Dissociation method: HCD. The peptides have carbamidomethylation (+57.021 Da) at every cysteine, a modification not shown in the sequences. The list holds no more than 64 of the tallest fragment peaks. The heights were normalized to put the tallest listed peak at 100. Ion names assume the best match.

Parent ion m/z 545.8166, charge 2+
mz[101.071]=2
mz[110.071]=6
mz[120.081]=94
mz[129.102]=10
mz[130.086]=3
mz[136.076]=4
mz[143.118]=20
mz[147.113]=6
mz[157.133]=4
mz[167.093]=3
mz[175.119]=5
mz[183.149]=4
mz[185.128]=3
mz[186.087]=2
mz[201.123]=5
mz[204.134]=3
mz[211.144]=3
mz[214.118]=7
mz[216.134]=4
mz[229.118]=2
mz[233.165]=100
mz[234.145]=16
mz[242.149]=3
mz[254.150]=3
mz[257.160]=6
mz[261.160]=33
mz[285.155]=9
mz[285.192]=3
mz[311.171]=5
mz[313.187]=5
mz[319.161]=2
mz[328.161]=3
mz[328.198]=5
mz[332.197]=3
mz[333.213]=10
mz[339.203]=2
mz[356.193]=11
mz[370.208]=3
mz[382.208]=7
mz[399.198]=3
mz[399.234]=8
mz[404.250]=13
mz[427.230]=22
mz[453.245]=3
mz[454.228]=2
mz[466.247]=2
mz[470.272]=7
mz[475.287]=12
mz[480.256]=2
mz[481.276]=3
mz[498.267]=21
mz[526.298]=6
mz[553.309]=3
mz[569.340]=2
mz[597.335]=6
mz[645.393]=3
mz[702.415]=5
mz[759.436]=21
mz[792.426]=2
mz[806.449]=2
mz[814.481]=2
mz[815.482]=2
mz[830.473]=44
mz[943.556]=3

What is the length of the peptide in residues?
The peptide is 12 residues long.

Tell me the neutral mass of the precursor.
M = (m/z − 1.00728) × 2 = 1089.619 Da.

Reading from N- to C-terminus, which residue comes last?
K, that is, lysine.

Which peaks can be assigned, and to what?
147.113 [y1] | 234.145 [y2] | 333.213 [y3] | 404.250 [y4] | 475.287 [y5] | 645.393 [y7] | 702.415 [y8] | 759.436 [y9] | 830.473 [y10] | 943.556 [y11] | 261.160 [b2] | 332.197 [b3] | 129.102 [y1-H2O] | 130.086 [y1-NH3] | 216.134 [y2-H2O] | 233.165 [a2] | 157.133 [internal LA-CO] | 185.128 [internal LA] | 186.087 [internal AGG] | 214.118 [internal GGV] | 242.149 [internal LAG] | 285.155 [internal AGGV] | 313.187 [internal VAAA] | 120.081 [Imm-F]

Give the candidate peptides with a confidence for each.
FLAGGVAAAVSK - 0.99